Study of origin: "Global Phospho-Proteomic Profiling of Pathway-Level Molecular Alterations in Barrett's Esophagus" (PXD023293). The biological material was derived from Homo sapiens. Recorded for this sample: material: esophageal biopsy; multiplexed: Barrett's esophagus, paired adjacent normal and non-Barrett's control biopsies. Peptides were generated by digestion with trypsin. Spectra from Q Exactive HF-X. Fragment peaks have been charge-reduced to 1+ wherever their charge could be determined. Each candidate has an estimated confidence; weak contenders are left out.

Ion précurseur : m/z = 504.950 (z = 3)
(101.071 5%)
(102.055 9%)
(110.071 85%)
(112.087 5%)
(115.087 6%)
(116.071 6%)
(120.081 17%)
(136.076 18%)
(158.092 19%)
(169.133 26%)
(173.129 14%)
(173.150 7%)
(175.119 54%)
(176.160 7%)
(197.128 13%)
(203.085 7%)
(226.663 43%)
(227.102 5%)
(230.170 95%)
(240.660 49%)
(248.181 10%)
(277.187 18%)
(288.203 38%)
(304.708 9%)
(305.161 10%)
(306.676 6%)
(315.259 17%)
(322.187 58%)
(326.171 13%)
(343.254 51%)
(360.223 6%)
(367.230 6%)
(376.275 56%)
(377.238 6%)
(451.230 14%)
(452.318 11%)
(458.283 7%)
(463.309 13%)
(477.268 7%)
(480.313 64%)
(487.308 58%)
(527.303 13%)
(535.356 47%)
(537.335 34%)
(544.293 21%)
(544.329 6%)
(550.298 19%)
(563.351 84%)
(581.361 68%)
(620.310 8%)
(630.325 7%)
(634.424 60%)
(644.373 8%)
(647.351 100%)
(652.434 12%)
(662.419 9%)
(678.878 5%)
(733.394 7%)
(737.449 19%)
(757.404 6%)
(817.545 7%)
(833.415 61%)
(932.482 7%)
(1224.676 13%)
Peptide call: [+229.1629]-LHTVGEPVEFR 99%
Formula: C66[13C]4H110N17[15N]O19; Intensity explained: 63%; Backbone bonds with an ion: 10 of 10; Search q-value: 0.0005; Organism: Homo sapiens; Neutral mass: 1511.828 Da; Order not shown by the fragments: none
Annotated peaks:
| m/z | ion |
|---|---|
| 175.119 | y1 |
| 322.187 | y2 |
| 451.230 | y3 |
| 550.298 | y4 |
| 647.351 | y5 |
| 833.415 | y7 |
| 932.482 | y8 |
| 343.254 | b1 |
| 480.313 | b2 |
| 240.660 | b2++ |
| 581.361 | b3 |
| 737.449 | b5 |
| 158.092 | y1-NH3 |
| 305.161 | y2-NH3 |
| 630.325 | y5-NH3 |
| 563.351 | b3-H2O |
| 662.419 | b4-H2O |
| 360.223 | b5-H2O++ |
| 315.259 | a1 |
| 452.318 | a2 |
| 169.133 | int(PV-CO) |
| 197.128 | int(PV) |
| 227.102 | int(EP) |
| 326.171 | int(EPV) |
| 102.055 | imm E |
| 110.071 | imm H |
| 112.087 | imm R-NH3 |
| 120.081 | imm F |
| 230.170 | tag ion |